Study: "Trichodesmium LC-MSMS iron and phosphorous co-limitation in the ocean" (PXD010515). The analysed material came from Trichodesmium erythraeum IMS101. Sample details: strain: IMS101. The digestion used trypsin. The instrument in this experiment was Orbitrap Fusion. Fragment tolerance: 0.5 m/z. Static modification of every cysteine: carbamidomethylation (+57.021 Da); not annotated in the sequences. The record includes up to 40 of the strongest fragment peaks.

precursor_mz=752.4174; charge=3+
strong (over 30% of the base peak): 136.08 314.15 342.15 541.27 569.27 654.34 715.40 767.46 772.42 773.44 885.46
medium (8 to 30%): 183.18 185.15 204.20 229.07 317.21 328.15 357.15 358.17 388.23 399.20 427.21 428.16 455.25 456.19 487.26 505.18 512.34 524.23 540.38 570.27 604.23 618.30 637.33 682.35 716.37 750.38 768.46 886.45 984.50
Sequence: LAELINLPEDYVIGPMVAIGK, probability 0.99
Mods: none
Elemental formula: C104H171N23O30S
Calculated mass: 2254.2283 Da
Explained intensity: 71%
Bonds covered: 15 of 20
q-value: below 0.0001
Organism: Trichodesmium erythraeum
Precursor neutral mass: 2254.230 Da
Order not shown by the fragments: L1-A2, P8-Y11, G20-K21
Fragment annotation:
imm. Y	136.08
b2	185.15
y2	204.20
b3	314.15
y3	317.21
y7²⁺	358.17
y4	388.23
a4	399.20
b4	427.21
y5	487.26
a5	512.34
b5	540.38
y6	618.30
b6-NH3	637.33
b6	654.34
y7	715.40
y7+i	716.37
b7-NH3	750.38
b7	767.46
b7+i	768.46
y8	772.42
y8+i	773.44
y9	885.46
y9+i	886.45
y10	984.50